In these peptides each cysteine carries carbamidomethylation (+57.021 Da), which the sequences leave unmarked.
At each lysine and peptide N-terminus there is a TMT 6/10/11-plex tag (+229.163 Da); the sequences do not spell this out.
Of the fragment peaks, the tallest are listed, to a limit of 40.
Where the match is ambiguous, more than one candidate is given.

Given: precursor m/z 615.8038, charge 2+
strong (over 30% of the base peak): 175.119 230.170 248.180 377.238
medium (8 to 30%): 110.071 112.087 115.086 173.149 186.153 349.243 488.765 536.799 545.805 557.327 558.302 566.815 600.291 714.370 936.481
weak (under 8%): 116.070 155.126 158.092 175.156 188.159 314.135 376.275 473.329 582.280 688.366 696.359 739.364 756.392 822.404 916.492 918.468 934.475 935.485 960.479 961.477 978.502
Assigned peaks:
| m/z | ion |
|---|---|
| 175.119 | y1+ |
| 377.238 | b1+ |
| 158.092 | y1-NH3+ |
| 756.392 | y6-H3PO4+ |
| 557.327 | b3-H3PO4+ |
| 688.366 | b4-H3PO4+ |
| 349.243 | a1+ |
| 566.815 | parent-H3PO4++ |
| 112.087 | imm R-NH3 |
| 230.170 | intact tag |
Assignment: FPT[Phospho]MNRR
Estimated confidence: confident, 99%
Mods: phosphorylation on T3; Elemental formula: C47[13C]4H85N15[15N]O15PS; Error: -1.0 ppm; Explained intensity: 45%; Species: Homo sapiens; Neutral mass: 1229.593 Da; Residues the ladder does not order: P2-R6

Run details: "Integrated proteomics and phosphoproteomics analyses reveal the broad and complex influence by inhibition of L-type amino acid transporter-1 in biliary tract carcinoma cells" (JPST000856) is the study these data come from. Taxonomy: Homo sapiens. Conditions of this sample: strain: HuCCT1; material: biliary tract cancer cells; extract: IMAC phosphopeptide enrichment. The enzyme used for digestion was trypsin. The peptides were measured on Q Exactive.